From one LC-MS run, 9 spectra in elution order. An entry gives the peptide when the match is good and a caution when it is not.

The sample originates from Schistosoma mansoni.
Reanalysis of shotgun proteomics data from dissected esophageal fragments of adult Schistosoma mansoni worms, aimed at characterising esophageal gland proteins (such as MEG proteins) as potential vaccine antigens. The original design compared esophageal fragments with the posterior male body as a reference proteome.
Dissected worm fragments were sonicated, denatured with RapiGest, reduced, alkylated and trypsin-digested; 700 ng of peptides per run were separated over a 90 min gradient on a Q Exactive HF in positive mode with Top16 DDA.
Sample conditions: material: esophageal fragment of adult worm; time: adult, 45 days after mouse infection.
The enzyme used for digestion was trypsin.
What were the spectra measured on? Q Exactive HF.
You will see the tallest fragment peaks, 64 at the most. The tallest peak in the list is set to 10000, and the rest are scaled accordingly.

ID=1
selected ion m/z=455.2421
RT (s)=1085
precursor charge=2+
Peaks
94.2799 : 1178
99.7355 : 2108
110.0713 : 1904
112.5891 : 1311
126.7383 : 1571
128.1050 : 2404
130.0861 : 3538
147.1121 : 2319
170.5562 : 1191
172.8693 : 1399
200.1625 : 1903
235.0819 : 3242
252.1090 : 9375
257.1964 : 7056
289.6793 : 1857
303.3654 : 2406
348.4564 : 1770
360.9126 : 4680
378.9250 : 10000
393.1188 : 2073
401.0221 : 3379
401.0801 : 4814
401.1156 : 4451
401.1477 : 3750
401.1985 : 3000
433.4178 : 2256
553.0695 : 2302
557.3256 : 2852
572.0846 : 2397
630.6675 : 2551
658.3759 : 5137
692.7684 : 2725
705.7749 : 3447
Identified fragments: {"147.1121": "y1 +K", "557.3256": "y5", "658.3759": "y6 +T", "252.1090": "b2 +NH", "130.0861": "y1-NH3", "235.0819": "b2-NH3", "110.0713": "H immonium"}
Proposed peptides: {"NHTPEIAK": 0.90}

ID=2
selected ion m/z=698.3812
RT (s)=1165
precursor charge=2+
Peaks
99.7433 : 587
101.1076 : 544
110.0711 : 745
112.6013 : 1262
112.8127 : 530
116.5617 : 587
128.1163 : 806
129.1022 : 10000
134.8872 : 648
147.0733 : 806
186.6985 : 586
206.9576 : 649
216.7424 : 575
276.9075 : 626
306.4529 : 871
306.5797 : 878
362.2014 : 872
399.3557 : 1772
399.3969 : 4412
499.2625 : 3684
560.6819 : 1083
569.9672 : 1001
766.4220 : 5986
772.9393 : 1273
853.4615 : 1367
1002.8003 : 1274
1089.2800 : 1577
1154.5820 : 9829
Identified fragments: {"362.2014": "y4", "499.2625": "y5 +H", "766.4220": "y8 +PAV", "853.4615": "y9 +S", "1154.5820": "y12 +AET", "129.1022": "y1-H2O", "101.1076": "a1", "110.0711": "H immonium"}
Proposed peptides: {"KIAETSPAVHGGTK": 0.90}

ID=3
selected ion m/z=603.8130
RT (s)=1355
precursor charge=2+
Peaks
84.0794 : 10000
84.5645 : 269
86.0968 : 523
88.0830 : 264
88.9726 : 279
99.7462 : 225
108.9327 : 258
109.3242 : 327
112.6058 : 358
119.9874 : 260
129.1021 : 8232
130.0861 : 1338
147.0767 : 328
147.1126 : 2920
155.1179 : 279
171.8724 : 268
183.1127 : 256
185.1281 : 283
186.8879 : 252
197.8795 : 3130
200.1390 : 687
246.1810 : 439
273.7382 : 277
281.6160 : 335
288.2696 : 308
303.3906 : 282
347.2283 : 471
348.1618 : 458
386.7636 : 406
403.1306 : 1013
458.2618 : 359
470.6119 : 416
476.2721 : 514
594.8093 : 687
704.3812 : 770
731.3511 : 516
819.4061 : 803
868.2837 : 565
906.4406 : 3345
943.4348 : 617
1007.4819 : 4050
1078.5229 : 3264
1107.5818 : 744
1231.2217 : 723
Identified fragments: {"147.1126": "y1 +K", "246.1810": "y2 +V", "347.2283": "y3 +T", "476.2721": "y4 +E", "704.3812": "y6 +LD", "819.4061": "y7 +D", "906.4406": "y8 +S", "1007.4819": "y9 +T", "1078.5229": "y10 +A", "200.1390": "b2 +KA", "731.3511": "b7", "129.1021": "y1-H2O", "130.0861": "y1-NH3", "458.2618": "y4-H2O", "183.1127": "b2-NH3", "943.4348": "b9-H2O", "594.8093": "precursor-H2O++", "84.0794": "K-NH3 immonium", "86.0968": "L/I immonium"}
Proposed peptides: {"KATSDLDETVK": 0.99}

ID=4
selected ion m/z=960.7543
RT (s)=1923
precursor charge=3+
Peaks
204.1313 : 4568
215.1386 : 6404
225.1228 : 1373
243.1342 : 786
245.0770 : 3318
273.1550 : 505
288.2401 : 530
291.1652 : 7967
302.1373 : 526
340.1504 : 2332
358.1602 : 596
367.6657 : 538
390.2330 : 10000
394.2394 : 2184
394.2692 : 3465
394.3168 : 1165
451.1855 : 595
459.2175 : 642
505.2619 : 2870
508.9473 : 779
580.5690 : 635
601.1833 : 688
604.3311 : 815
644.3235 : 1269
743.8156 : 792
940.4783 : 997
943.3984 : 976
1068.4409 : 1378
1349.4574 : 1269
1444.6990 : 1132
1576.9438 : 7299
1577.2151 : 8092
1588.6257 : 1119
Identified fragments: {"204.1313": "y2 +GK", "291.1652": "y3 +S", "390.2330": "y4 +V", "505.2619": "y5 +D", "604.3311": "y6 +V", "243.1342": "b2 +EI", "358.1602": "b3 +D", "273.1550": "y3-H2O", "225.1228": "b2-H2O", "340.1504": "b3-H2O", "215.1386": "a2", "245.0770": "DE internal", "459.2175": "SNKE internal"}
Proposed peptides: {"EIDESSNKEEEEEEQERGEVDVSGK": 0.90}

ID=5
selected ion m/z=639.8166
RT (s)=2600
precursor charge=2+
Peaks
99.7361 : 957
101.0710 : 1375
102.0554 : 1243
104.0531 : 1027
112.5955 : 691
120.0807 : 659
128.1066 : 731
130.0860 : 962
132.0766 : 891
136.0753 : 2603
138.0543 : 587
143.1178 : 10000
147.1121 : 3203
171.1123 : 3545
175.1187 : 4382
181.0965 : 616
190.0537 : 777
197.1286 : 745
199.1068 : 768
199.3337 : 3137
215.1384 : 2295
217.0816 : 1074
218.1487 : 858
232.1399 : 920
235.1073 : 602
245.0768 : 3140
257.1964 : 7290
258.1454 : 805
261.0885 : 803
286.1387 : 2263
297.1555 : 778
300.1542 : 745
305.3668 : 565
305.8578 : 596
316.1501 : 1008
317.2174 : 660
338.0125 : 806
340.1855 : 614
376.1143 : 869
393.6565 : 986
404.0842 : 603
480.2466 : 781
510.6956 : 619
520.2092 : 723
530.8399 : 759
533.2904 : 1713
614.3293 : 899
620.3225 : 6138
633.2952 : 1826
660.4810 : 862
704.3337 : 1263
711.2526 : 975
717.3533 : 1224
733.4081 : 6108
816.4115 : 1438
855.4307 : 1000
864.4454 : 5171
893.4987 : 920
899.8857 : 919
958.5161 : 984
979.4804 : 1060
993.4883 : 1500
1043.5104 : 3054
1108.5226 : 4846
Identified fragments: {"147.1121": "y1 +K", "218.1487": "y2 +A", "317.2174": "y3 +V", "533.2904": "y5 +SE", "620.3225": "y6 +S", "733.4081": "y7 +L", "864.4454": "y8 +M", "993.4883": "y9 +E", "1108.5226": "y10 +D", "171.1123": "b2 +AV", "286.1387": "b3 +D", "130.0860": "y1-NH3", "143.1178": "a2", "258.1454": "a3", "217.0816": "SE internal", "245.0768": "DE internal", "261.0885": "EM internal", "300.1542": "EVA internal", "316.1501": "SEV internal", "376.1143": "DEM internal", "102.0554": "E immonium", "104.0531": "M immonium"}
Proposed peptides: {"AVDEMLSSEVAK": 0.99}
Another precursor seems to contribute: M[Oxidation]DSAVLNQPELAGQSADR/3 at m/z 639.97, with y1 175.1187, b5 520.2092, y6 633.2952, y7 704.3337, y10 1043.5104

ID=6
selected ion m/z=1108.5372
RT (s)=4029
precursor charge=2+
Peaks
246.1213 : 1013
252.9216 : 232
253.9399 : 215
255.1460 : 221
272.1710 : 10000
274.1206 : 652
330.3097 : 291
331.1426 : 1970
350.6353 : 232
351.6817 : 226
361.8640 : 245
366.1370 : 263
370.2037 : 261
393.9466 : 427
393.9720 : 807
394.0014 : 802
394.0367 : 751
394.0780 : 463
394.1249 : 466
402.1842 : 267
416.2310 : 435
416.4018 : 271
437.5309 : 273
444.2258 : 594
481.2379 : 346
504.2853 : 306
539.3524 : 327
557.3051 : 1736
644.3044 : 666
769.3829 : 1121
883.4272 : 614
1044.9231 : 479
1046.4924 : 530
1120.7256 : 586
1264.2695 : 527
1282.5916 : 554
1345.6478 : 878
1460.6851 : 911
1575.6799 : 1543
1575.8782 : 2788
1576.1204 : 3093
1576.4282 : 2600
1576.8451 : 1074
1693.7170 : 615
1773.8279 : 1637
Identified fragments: {"272.1710": "y2 +PR", "557.3051": "y5 +GID", "769.3829": "y7 +PD", "883.4272": "y8 +N", "1046.4924": "y9 +Y", "274.1206": "b2 +C[Carbamidomethyl]I", "331.1426": "b3 +G", "444.2258": "b4 +I", "644.3044": "b6 +AE", "255.1460": "y2-NH3", "416.2310": "a4"}
Proposed peptides: {"C[Carbamidomethyl]IGIAEIDGQIYNPDGIDPR": 0.90}

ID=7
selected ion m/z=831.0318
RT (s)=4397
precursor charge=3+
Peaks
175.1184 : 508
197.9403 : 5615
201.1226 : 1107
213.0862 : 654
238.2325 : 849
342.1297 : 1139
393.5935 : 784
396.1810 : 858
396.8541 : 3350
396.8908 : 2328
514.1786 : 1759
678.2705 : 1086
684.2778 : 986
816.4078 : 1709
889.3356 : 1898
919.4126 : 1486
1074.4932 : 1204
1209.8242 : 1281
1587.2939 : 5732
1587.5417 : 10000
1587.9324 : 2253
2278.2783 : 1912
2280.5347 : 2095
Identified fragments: {"889.3356": "y8", "678.2705": "b5", "919.4126": "b7 +IQ"}
Proposed peptides: {"QYEQEIQMAAEAPLPDEGDEDL": 0.60, "other": 0.40}

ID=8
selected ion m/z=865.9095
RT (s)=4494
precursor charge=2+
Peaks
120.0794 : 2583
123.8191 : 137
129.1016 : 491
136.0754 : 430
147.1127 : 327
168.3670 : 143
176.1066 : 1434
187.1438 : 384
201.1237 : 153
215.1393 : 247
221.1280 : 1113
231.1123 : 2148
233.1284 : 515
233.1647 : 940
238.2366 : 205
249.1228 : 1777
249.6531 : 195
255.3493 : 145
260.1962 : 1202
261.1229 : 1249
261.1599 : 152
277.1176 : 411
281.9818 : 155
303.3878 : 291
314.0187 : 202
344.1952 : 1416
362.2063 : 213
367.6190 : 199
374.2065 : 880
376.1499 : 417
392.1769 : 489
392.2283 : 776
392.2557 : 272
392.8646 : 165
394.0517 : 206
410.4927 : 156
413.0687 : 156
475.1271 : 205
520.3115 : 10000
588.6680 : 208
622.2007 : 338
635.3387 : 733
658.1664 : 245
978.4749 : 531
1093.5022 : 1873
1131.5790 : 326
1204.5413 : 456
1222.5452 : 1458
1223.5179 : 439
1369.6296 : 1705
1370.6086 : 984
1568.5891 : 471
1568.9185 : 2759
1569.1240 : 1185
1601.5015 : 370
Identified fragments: {"147.1127": "y1 +K", "260.1962": "y2 +L", "520.3115": "y4 +PY", "635.3387": "y5 +D", "978.4749": "y8 +DDI", "1093.5022": "y9 +D", "1222.5452": "y10 +E", "249.1228": "b2 +FT", "362.2063": "b3 +I", "129.1016": "y1-H2O", "1204.5413": "y10-H2O", "231.1123": "b2-H2O", "344.1952": "b3-H2O", "221.1280": "a2", "187.1438": "TI-CO internal", "215.1393": "TI internal", "233.1284": "PY-CO internal", "233.1647": "IF-CO internal", "261.1229": "PY internal", "261.1599": "IF internal", "277.1176": "FE internal", "374.2065": "PYL internal", "376.1499": "DPY internal", "475.1271": "EDDD internal", "120.0794": "F immonium", "136.0754": "Y immonium"}
Proposed peptides: {"FTIFEDDDIDPYLK": 0.99}

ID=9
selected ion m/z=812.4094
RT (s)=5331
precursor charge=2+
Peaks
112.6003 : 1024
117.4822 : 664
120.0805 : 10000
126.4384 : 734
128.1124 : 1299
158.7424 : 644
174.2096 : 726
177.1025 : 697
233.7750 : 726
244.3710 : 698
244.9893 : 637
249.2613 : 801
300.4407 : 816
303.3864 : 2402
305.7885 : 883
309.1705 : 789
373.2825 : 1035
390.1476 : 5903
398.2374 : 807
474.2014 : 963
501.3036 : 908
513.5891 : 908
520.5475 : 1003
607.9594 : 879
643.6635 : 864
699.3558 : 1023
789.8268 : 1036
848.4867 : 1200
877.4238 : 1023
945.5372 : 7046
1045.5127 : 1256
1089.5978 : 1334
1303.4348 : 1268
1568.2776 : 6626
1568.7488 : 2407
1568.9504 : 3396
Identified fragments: {"373.2825": "y3 +LLK", "848.4867": "y7", "945.5372": "y8 +P", "1089.5978": "y10 +GS", "474.2014": "PFND internal", "120.0805": "F immonium"}
Proposed peptides: {"C[Carbamidomethyl]VFAGGSPFNDVLLK": 0.90}